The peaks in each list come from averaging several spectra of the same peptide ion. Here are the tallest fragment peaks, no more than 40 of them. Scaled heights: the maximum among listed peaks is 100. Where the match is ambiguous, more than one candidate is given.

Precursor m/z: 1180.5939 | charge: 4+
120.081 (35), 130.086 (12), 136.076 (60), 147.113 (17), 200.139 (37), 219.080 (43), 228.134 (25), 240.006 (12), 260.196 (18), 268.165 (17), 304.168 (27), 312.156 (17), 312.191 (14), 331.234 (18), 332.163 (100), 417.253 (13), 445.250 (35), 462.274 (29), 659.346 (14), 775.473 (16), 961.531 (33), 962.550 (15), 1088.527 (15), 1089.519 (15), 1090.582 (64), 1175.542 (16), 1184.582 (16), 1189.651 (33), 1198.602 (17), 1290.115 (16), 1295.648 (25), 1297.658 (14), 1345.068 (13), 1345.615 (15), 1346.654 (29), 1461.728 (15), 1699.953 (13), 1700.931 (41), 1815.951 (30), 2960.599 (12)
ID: LWNGIKDIEEVYLN[+0.9840]GDLEHGAPNILN[+0.9840]VSFNYVEGESLIMALK
Posterior probability: 45%
Alternatives: LWNGIKDIEEVYLN[+0.9840]GDLEHGAPNILNVSFN[+0.9840]YVEGESLIMALK, 35%
The fragments leave the site open.
Peak assignments, taking the likeliest candidate: 120.08 immonium F, 130.09 y1-NH3, 136.08 immonium Y, 147.11 y1, 200.14 internal NI-CO, 228.13 internal NI, 260.20 y2, 331.23 y3, 445.25 y4-NH3, 462.27 y4, 775.47 y7, 961.53 y9, 962.55 y9 13C, 1090.58 y10, 1175.54 b21-H2O²⁺, 1184.58 b21²⁺, 1189.65 y11, 1198.60 b10, 1290.12 b23²⁺, 1297.66 b11, 1346.65 b24²⁺

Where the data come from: Species sampled: Escherichia coli. Fragmented using HCD.